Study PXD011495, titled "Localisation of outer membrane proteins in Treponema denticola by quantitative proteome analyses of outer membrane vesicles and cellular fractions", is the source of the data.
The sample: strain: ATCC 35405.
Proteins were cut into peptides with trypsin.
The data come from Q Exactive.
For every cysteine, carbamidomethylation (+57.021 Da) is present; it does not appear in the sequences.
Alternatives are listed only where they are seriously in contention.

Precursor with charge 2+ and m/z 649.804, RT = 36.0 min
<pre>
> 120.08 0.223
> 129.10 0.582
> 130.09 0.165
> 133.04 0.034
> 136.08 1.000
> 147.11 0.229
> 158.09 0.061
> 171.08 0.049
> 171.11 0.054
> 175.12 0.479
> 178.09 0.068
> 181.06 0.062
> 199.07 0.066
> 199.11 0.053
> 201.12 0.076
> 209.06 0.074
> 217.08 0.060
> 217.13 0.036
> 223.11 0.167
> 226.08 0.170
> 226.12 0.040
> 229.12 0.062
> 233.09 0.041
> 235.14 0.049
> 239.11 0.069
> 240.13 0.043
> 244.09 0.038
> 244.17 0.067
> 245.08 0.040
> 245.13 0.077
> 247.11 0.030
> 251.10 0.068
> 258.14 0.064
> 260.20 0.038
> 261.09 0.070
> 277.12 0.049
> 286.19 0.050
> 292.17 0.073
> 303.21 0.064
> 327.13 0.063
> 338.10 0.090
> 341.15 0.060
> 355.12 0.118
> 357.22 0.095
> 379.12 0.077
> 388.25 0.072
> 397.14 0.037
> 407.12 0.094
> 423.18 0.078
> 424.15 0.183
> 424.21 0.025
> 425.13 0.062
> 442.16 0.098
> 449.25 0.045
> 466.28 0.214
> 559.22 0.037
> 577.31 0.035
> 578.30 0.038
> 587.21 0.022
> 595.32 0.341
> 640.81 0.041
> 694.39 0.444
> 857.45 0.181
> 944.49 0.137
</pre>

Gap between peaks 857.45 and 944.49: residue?
Gap of 87.04 observed, consistent with residue mass 87.03 for serine (S).

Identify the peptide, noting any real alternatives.
[-17.0265]-QNESYVEYKR (confidence 0.99)

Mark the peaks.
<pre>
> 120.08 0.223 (?)
> 129.10 0.582 (?)
> 130.09 0.165 (?)
> 133.04 0.034 (?)
> 136.08 1.000 (imm Y)
> 147.11 0.229 (?)
> 158.09 0.061 (y1-NH3)
> 171.08 0.049 (?)
> 171.11 0.054 (?)
> 175.12 0.479 (y1)
> 178.09 0.068 (?)
> 181.06 0.062 (?)
> 199.07 0.066 (internal ES-H2O)
> 199.11 0.053 (?)
> 201.12 0.076 (internal VE-CO)
> 209.06 0.074 (b2-NH3)
> 217.08 0.060 (internal ES)
> 217.13 0.036 (?)
> 223.11 0.167 (internal SY-CO)
> 226.08 0.170 (b2)
> 226.12 0.040 (?)
> 229.12 0.062 (internal VE)
> 233.09 0.041 (internal SY-H2O)
> 235.14 0.049 (?)
> 239.11 0.069 (?)
> 240.13 0.043 (?)
> 244.09 0.038 (internal NE)
> 244.17 0.067 (?)
> 245.08 0.040 (?)
> 245.13 0.077 (?)
> 247.11 0.030 (?)
> 251.10 0.068 (internal SY)
> 258.14 0.064 (?)
> 260.20 0.038 (?)
> 261.09 0.070 (?)
> 277.12 0.049 (?)
> 286.19 0.050 (y2-NH3)
> 292.17 0.073 (internal YK)
> 303.21 0.064 (y2)
> 327.13 0.063 (a3)
> 338.10 0.090 (b3-NH3)
> 341.15 0.060 (?)
> 355.12 0.118 (b3)
> 357.22 0.095 (?)
> 379.12 0.077 (?)
> 388.25 0.072 (?)
> 397.14 0.037 (?)
> 407.12 0.094 (?)
> 423.18 0.078 (?)
> 424.15 0.183 (b4-H2O)
> 424.21 0.025 (?)
> 425.13 0.062 (b4-NH3)
> 442.16 0.098 (b4)
> 449.25 0.045 (y3-NH3)
> 466.28 0.214 (y3)
> 559.22 0.037 (?)
> 577.31 0.035 (y4-H2O)
> 578.30 0.038 (y4-NH3)
> 587.21 0.022 (b5-H2O)
> 595.32 0.341 (y4)
> 640.81 0.041 (?)
> 694.39 0.444 (y5)
> 857.45 0.181 (y6)
> 944.49 0.137 (y7)
</pre>

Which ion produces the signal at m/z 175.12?
At m/z 175.12: y1, corresponding to the last residue (R), charge 1+.

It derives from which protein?
Adenylate/guanylate cyclase catalytic domain protein (TDE_0401, Q73QP2), residues 166 to 175.

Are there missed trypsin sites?
Total missed: 1 (after K9).